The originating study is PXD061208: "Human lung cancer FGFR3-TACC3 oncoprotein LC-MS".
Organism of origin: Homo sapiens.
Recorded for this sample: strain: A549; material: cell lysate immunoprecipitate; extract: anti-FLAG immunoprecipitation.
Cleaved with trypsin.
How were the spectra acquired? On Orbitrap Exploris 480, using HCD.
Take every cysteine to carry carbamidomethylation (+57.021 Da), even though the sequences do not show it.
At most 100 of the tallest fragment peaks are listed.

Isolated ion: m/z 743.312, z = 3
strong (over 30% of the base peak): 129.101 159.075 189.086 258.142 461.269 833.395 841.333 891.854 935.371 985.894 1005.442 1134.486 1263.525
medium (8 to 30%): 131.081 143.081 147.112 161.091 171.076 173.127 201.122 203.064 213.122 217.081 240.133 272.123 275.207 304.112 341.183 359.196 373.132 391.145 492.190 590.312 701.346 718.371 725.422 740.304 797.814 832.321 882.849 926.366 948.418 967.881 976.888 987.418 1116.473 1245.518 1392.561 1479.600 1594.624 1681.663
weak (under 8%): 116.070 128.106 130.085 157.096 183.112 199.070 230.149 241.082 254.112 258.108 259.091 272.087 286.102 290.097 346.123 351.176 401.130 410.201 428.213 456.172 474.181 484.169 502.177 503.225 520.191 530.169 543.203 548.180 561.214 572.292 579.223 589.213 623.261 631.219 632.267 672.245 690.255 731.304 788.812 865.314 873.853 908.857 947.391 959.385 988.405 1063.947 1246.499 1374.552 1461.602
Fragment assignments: y1 +K at 147.112 | y2 +K at 275.207 | y4 +GE at 461.269 | y5 +E at 590.312 | y6 +Q at 718.371 | y7 +D at 833.395 | y8 +D at 948.418 | y9 +G at 1005.442 | y9^2+ at 503.225 | y10 +E at 1134.486 | y11 +E at 1263.525 | y11^2+ at 632.267 | y12 +E at 1392.561 | y13 +S at 1479.600 | y13^2+ at 740.304 | y14 +D at 1594.624 | y14^2+ at 797.814 | y15 +S at 1681.663 | y15^2+ at 841.333 | y16^2+ +T at 891.854 | y17^2+ +S at 935.371 | y18^2+ +T at 985.894 | y20^2+ +GV at 1063.947 | b2 +TG at 159.075 | b3 +V at 258.142 | y1-H2O at 129.101 | y1-NH3 at 130.085 | y6-NH3 at 701.346 | y6-NH3^2+ at 351.176 | y10-H2O at 1116.473 | y11-H2O at 1245.518 | y11-NH3 at 1246.499 | y11-H2O^2+ at 623.261 | y12-H2O at 1374.552 | y13-H2O^2+ at 731.304 | y14-H2O^2+ at 788.812 | y15-H2O^2+ at 832.321 | y16-H2O^2+ at 882.849 | y17-H2O^2+ at 926.366 | y18-H2O^2+ at 976.888 | b3-H2O at 240.133 | b4-H2O at 341.183 | b5-H2O at 428.213 | b10-H2O at 947.391 | a2 at 131.081 | a3 at 230.149 | int(GV) at 157.096 | int(TS-CO) at 161.091 | int(TS-H2O) at 171.076 | int(VT-CO) at 173.127 | int(VT-H2O) at 183.112 | int(TS) at 189.086 | int(SE-H2O) at 199.070 | int(VT) at 201.122 | int(SD) at 203.064 | int(SE) at 217.081 | int(EE-H2O) at 241.082 | int(QE) at 258.108 | int(EE) at 259.091 | int(SDS-H2O) at 272.087 | int(TSD-H2O) at 286.102 | int(SDS) at 290.097 | int(TSD) at 304.112 | int(SEE) at 346.123 | int(DQE) at 373.132 | int(STSD) at 391.145
Top candidate: TGVTSTSDSEEEGDDQEGEKK
Certainty: almost certain, 99%
Modified residues: none; Molecular formula: C86H138N24O45; Monoisotopic mass: 2226.9248 Da; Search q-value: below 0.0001; Source protein: PC4 and SFRS1-interacting protein (PSIP1, O75475); Residues: 267-287; Species: Homo sapiens; Residues whose order the peaks leave open: G18-E19